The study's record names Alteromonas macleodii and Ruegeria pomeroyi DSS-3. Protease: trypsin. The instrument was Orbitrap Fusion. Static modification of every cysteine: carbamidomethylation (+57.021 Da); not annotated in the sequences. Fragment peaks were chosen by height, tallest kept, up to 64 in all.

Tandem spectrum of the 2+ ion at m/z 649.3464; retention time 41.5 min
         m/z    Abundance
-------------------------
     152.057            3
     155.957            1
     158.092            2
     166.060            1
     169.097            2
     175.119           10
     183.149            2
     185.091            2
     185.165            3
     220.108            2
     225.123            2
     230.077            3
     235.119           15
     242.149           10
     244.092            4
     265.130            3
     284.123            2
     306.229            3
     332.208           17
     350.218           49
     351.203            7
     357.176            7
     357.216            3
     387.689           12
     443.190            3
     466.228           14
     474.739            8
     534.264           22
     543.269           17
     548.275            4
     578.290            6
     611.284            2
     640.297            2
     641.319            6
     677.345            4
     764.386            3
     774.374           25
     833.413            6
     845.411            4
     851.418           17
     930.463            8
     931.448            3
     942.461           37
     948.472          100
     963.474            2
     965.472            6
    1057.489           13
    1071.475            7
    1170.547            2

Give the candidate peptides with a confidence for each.
LVHPSSVSSATGR
Confidence in the match: secure, 99%

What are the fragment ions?
158.092,y1-NH3
175.119,y1
185.091,internal PS
185.165,a2
235.119,internal HP
332.208,b3-H2O
350.218,b3
466.228,y10-NH3²⁺
474.739,y10²⁺
534.264,y11-H2O²⁺
543.269,y11²⁺
578.290,y6
764.386,y8
833.413,y9-H2O
851.418,y9
930.463,y10-H2O
931.448,y10-NH3
948.472,y10
Probable second peptide in the scan: LQDPAPESSGAAR, charge 2, m/z 649.82; its peaks: b2 242.149, b3 357.176, y6 548.275, y8 774.374, y9 845.411, y10 942.461, y11 1057.489